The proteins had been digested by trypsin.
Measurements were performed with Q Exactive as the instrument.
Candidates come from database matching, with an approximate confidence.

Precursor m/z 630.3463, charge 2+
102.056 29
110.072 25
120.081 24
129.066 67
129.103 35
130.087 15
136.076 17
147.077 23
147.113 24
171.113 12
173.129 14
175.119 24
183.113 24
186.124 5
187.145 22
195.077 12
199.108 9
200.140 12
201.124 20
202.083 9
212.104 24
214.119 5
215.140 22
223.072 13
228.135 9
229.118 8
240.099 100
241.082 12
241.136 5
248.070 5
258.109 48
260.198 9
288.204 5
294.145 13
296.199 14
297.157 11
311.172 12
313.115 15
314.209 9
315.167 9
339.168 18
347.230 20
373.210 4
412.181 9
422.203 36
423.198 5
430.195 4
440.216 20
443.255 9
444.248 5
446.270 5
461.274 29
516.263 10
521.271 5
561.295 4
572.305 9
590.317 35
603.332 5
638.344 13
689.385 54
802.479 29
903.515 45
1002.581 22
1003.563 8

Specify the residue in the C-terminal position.
Lysine, written K.

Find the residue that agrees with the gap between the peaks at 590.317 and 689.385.
The residue matching the gap of 99.068 is valine (V), residue mass 99.068.

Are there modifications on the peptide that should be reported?
No, there is none to report.

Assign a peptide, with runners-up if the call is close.
EQVTLVENSIK
Confidence in the match: almost certain, 99%
Competing matches: none found

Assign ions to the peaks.
102.06,a1
129.10,y1-H2O
130.09,y1-NH3
147.11,y1
173.13,internal VT-CO
183.11,internal VT-H2O
187.15,internal TL-CO
200.14,internal QV-CO
201.12,internal VT
202.08,internal NS
215.14,internal TL
228.14,internal QV
229.12,internal VE
240.10,b2-H2O
241.08,b2-NH3
258.11,b2
260.20,y2
296.20,internal VTL-H2O
297.16,internal NSI-H2O
314.21,internal VTL
315.17,internal NSI
339.17,b3-H2O
347.23,y3
430.20,internal VENS
440.22,b4-H2O
443.26,internal TLVE
444.25,y4-NH3
461.27,y4
572.31,y5-H2O
590.32,y5
689.39,y6
903.52,y8
1002.58,y9

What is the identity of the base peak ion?
Assignment for m/z 240.099: b2-H2O, i.e. the first 2 residues (EQ), charge 1+ after loss of water.

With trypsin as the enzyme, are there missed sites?
No, none.

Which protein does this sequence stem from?
Structural maintenance of chromosomes protein (NCU07554, Q7S024), residues 418 to 428.